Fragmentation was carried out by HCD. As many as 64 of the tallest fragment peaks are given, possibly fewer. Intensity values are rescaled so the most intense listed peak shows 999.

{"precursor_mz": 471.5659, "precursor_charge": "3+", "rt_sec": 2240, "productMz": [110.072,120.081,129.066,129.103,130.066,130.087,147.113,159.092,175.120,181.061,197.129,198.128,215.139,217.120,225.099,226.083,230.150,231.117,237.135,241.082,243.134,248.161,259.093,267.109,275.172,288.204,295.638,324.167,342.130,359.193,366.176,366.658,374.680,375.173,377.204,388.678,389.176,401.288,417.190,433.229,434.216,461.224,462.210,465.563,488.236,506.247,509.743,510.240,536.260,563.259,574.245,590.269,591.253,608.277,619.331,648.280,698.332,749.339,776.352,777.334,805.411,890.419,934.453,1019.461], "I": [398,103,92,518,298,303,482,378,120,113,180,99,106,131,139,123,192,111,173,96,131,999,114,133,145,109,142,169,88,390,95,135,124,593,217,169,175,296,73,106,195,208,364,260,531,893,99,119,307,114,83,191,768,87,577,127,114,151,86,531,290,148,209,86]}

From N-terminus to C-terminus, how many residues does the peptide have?
A total of 11 residues.

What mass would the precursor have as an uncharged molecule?
Take the m/z, subtract 1.00728, multiply what remains by 3, and you get 1411.676 Da.

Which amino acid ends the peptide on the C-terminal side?
Lysine, symbol K.

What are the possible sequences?
1) QNVHEWLEETK	0.99

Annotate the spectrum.
y2 = 248.161, y4 = 506.247, b5-NH3 = 591.253, y5 = 619.331, y4-H2O = 488.236, b6-NH3 = 777.334, y1-H2O = 129.103, y1 = 147.113, imm(H) = 110.072, y3-H2O = 359.193, imm(W) = 159.092, b4-NH3 = 462.210, y8²⁺ = 536.260, y1-NH3 = 130.087, y6 = 805.411, precursor-H2O³⁺ = 465.563, y3 = 377.204, y7 = 934.453, b4-H2O = 461.224, y2-H2O = 230.150, b5-H2O = 590.269, int(VH) = 237.135, b6-H2O²⁺ = 388.678, b3-H2O = 324.167, b7-NH3 = 890.419, b5-H2O²⁺ = 295.638, b2-H2O = 225.099, int(HE) = 267.109, int(LE) = 243.134, b2-NH3 = 226.083, b8-H2O²⁺ iso1 = 510.240, int(EE) = 259.093, b4-H2O²⁺ = 231.117, int(LE-CO) = 215.139, b8-H2O²⁺ = 509.743, int(EE-H2O) = 241.082, int(VHE) = 366.176, b5 = 608.277, b8-NH3 = 1019.461, b6-H2O = 776.352

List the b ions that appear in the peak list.
b5.

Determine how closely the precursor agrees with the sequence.
Compared with the calculated m/z (471.5650), the error amounts to +1.9 ppm.